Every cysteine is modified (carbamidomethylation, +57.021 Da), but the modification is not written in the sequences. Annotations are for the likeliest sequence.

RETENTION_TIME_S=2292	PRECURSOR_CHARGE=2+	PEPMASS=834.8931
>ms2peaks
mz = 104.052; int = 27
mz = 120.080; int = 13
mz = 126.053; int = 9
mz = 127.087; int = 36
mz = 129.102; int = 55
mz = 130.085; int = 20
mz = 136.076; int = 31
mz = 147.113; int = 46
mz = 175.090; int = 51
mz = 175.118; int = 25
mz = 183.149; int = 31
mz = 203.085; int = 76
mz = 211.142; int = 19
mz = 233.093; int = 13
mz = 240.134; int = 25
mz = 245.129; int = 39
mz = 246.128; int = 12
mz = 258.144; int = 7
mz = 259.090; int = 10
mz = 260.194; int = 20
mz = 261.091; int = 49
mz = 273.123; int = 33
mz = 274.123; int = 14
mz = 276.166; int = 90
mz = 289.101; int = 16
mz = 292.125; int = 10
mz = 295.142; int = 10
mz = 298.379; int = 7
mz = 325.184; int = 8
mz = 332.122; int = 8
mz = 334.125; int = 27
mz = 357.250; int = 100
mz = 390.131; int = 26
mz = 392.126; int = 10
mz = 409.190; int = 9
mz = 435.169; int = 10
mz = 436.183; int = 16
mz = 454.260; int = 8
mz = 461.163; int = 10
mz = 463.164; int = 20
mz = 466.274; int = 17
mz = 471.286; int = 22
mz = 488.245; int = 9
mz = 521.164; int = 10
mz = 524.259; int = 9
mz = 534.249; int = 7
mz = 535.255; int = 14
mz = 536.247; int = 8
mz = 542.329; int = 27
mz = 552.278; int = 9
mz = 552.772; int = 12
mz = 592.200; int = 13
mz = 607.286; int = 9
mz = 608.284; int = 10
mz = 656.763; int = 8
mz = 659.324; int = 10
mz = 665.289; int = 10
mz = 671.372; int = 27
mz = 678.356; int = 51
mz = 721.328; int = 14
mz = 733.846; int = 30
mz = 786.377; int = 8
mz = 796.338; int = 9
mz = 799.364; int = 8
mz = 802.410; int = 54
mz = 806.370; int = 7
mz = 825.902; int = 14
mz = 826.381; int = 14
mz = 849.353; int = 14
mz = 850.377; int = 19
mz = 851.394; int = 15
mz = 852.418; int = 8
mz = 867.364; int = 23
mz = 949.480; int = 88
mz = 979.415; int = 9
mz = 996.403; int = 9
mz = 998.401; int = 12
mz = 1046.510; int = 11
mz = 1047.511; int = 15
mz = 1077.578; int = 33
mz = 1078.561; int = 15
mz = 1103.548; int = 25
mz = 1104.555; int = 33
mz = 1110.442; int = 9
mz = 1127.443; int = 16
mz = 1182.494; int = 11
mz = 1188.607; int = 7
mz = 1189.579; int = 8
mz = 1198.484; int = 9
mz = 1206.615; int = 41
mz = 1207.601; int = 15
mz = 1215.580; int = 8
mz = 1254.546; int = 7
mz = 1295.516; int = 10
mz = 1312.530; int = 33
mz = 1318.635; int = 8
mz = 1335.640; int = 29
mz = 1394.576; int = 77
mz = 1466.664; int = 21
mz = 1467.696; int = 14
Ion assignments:
mz,ion
147.113,y1
260.194,y2
357.250,y3
471.286,y4
542.329,y5
671.372,y6
802.410,y7
949.480,y8
1077.578,y9
1206.615,y10
1335.640,y11
1466.664,y12
733.846,y12(2+)
799.364,y13(2+)
203.085,b2
334.125,b3
463.164,b4
592.200,b5
867.364,b7
998.401,b8
1127.443,b9
1198.484,b10
1312.530,b11
656.763,b11(2+)
129.102,y1-H2O
130.085,y1-NH3
454.260,y4-NH3
1188.607,y10-H2O
1189.579,y10-NH3
1318.635,y11-NH3
659.324,y11-H2O(2+)
849.353,b7-H2O
1110.442,b9-NH3
1295.516,b11-NH3
175.090,a2
435.169,a4
825.902,prec-H2O(2+)
826.381,prec-NH3(2+)
183.149,internal-PL-CO
211.142,internal-PL
233.093,internal-ME-CO
240.134,internal-EK-H2O
258.144,internal-EK
259.090,internal-EE
261.091,internal-ME
276.166,internal-KF
325.184,internal-NPL
332.122,internal-MEA
390.131,internal-MEE
392.126,internal-MME
534.249,internal-EEKF
536.247,internal-EKFM
104.052,imm M
120.080,imm F
Match: AMMEEKFMEANPLK (confidence 99%)
Mods: none
Molecular formula: C72H117N17O22S3
Monoisotopic mass: 1667.7721 Da
Error: -0.3 ppm
Share of listed intensity explained: 64%
Bonds covered: 13 of 13

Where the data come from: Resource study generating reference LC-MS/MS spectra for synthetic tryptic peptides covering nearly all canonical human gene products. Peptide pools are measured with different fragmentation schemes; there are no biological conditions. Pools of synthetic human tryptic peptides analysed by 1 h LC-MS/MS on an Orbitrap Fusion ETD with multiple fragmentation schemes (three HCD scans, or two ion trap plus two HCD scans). Experimental condition: run type: standard. The experiment used HCD for fragmentation. These are synthetic peptides, not a digest.